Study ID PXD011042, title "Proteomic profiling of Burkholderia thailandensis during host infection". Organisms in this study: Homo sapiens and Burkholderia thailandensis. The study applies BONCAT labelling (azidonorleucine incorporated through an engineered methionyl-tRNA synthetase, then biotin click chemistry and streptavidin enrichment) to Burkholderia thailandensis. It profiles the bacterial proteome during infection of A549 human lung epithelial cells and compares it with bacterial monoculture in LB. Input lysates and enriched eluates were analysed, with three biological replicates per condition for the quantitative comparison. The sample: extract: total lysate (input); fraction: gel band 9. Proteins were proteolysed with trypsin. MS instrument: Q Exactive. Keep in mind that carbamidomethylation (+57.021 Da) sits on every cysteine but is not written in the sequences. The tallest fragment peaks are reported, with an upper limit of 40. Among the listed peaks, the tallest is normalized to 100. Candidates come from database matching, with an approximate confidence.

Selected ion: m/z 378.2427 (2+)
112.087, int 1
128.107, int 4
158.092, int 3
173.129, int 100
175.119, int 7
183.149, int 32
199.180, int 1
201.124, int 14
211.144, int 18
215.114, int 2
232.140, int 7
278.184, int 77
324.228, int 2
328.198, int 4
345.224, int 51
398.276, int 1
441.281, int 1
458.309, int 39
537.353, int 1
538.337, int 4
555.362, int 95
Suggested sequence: SLPLLGR, probability 0.99
Mods: none | Chemical formula: C34H62N10O9 | Intensity explained: 98% | Neutral mass: 754.471 Da | Residues the ladder does not order: S1-L2
Fragment ions:
112.087	Imm-R-17
158.092	y1-17
173.129	a2
175.119	y1
183.149	int. LP-28
201.124	b2
211.144	int. LP
215.114	y2-17
232.140	y2
278.184	y5^2+
324.228	int. LPL
328.198	y3-17
345.224	y3
441.281	y4-17
458.309	y4
538.337	y5-17
555.362	y5